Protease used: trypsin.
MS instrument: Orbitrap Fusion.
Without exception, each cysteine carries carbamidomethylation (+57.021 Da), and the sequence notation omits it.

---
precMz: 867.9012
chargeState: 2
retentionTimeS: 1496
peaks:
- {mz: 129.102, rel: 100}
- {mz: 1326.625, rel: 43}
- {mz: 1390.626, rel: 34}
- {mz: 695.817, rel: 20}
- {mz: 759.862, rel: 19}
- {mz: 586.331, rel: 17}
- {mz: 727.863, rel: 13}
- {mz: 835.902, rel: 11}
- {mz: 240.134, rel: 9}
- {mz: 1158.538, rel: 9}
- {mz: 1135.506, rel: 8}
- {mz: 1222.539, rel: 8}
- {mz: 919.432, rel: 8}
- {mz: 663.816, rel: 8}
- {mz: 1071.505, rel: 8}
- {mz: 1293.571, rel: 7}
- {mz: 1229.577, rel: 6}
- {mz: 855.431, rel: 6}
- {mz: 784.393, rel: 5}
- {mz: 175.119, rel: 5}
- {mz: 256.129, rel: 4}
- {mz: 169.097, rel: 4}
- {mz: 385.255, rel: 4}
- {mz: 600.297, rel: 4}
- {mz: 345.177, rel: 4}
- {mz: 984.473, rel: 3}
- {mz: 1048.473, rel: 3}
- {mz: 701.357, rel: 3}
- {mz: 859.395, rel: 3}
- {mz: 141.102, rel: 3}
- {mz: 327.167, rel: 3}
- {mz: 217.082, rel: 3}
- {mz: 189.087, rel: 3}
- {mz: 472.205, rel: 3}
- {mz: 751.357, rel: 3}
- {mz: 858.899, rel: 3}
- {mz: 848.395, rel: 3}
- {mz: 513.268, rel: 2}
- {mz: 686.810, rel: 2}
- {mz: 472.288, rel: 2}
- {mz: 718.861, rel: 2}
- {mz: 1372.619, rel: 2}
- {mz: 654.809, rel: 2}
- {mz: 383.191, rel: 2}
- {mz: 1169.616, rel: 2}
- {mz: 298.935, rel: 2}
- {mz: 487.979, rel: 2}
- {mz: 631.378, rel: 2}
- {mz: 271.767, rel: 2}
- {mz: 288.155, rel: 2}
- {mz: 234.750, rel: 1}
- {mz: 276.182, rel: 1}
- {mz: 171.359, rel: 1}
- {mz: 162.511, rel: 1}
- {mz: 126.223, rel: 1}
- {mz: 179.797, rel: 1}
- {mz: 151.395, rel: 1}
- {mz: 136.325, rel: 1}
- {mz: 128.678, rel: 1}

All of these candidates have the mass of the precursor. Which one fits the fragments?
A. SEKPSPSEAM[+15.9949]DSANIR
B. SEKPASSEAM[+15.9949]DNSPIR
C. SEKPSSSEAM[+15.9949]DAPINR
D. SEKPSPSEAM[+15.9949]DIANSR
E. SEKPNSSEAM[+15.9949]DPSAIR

B. Matching b and y ions: 7 for A, 18 for B, 7 for C, 7 for D and 8 for E.

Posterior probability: 99%
Peak labels:
y1: 175.12
a2: 189.09
b2: 217.08
PAS internal: 256.13
b3-H2O: 327.17
b3: 345.18
y3: 385.26
PASSE internal: 472.21
y4: 472.29
b5: 513.27
y5: 586.33
b6: 600.30
y13-CH4SO(2+): 663.82
y13-H2O(2+): 686.81
y13(2+): 695.82
y6: 701.36
y14-CH4SO(2+): 727.86
y14-NH3(2+): 751.36
y14(2+): 759.86
y7-CH4SO: 784.39
prec-CH4SO(2+): 835.90
y7: 848.40
y8-CH4SO: 855.43
prec-H2O(2+): 858.90
prec-NH3(2+): 859.40
y8: 919.43
y9-CH4SO: 984.47
y9: 1048.47
y10-CH4SO: 1071.51
y10: 1135.51
y11-CH4SO: 1158.54
y11: 1222.54
y12-CH4SO: 1229.58
y12: 1293.57
y13-CH4SO: 1326.63
y13-H2O: 1372.62
y13: 1390.63